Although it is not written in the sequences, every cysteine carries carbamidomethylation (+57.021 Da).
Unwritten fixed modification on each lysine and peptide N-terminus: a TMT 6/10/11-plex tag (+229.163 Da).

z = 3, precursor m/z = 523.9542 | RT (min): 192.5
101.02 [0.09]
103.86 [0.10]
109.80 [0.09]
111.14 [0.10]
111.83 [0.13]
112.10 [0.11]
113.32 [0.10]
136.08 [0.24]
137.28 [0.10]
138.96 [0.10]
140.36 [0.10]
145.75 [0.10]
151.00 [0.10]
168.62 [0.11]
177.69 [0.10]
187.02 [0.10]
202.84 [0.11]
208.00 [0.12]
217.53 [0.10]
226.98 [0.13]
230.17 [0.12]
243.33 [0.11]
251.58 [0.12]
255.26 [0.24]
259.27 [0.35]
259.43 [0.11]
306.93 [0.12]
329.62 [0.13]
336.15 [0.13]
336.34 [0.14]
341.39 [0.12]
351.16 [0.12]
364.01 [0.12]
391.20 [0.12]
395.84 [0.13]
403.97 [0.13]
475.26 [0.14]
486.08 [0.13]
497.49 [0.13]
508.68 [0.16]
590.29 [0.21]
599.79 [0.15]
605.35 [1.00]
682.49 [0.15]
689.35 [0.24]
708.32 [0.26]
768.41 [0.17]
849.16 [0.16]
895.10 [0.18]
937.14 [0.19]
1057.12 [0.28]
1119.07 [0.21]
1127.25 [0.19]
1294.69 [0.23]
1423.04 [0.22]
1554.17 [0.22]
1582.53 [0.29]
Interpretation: LFDYLVDSVNR
Estimated confidence: almost certain
Close rivals: none found
Mods: only the fixed ones | Formula: C69[13C]4H113N16[15N]O21 | Precursor error: +0.4 ppm | Share of listed intensity explained: 23% | Bond coverage: 5 of 10 | Source protein: Myosin I (MGAL_10B069192, A0A8B6C3L8) | Residues: 374-384 | Organism: Mytilus galloprovincialis | Neutral mass: 1568.841 Da
Annotation: [(475.26, "y4+"), (590.29, "y5+"), (689.35, "y6+"), (605.35, "b3+"), (768.41, "b4+"), (136.08, "immonium Y"), (230.17, "tag ion")]

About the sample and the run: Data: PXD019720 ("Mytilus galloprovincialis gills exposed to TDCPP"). The biological material was derived from Mytilus galloprovincialis. Experimental condition: run type: fraction series; material: gills; mixed conditions: control, solvent control (acetone) and TDCPP 10 µg/L at 7 and 28 days; extract: high pH reversed-phase peptide fraction; fraction: fraction 6. Digestion enzyme: trypsin. Instrument used: LTQ Orbitrap Elite.